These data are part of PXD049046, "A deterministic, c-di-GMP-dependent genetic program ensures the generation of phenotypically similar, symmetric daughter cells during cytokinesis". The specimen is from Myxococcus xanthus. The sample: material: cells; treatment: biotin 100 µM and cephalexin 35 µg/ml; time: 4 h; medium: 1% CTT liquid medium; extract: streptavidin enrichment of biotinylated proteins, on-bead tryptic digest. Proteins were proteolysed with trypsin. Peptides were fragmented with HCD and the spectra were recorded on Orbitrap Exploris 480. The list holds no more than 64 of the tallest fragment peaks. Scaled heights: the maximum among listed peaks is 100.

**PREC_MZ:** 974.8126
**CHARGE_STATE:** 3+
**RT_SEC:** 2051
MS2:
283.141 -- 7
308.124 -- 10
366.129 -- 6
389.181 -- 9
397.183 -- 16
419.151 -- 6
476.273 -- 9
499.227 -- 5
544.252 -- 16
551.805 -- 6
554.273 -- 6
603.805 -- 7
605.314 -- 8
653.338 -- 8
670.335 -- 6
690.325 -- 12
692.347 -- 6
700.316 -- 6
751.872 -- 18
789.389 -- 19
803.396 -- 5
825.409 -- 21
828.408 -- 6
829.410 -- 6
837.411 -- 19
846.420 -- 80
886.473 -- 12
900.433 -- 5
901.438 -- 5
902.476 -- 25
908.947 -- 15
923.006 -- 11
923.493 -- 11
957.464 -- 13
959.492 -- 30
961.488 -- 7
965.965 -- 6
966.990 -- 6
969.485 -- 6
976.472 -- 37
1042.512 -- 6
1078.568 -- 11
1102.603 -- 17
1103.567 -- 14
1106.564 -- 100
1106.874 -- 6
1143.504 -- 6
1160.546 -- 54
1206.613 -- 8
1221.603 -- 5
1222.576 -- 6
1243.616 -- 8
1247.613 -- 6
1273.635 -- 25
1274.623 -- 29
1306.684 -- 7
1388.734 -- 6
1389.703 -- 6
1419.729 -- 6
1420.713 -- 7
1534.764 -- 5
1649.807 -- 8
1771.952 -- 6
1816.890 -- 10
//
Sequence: RAEGFEVLGFPANNFLGQEPGSESEIK
How sure: very strong, 99%
Other possibilities: none in contention
PTMs: none
Fragment matches:
- 283.14: int. PAN
- 397.18: b4-NH3
- 476.27: y4
- 544.25: b5-NH3
- 605.31: y5
- 690.33: b6
- 692.35: y6
- 751.87: b14++
- 789.39: b7
- 825.41: b15++
- 828.41: y8-H2O
- 829.41: y8-H2O 13C
- 846.42: y8
- 900.43: y17-NH3++
- 902.48: b8
- 908.95: y17++
- 957.46: y9-H2O
- 959.49: b9
- 965.97: b18-NH3++
- 1078.57: a10
- 1106.56: b10
- 1143.50: y11-NH3
- 1160.55: y11
- 1273.64: y12
- 1274.62: y24-H2O++
- 1420.71: y13
- 1534.76: y14
- 1649.81: b15
- 1816.89: y17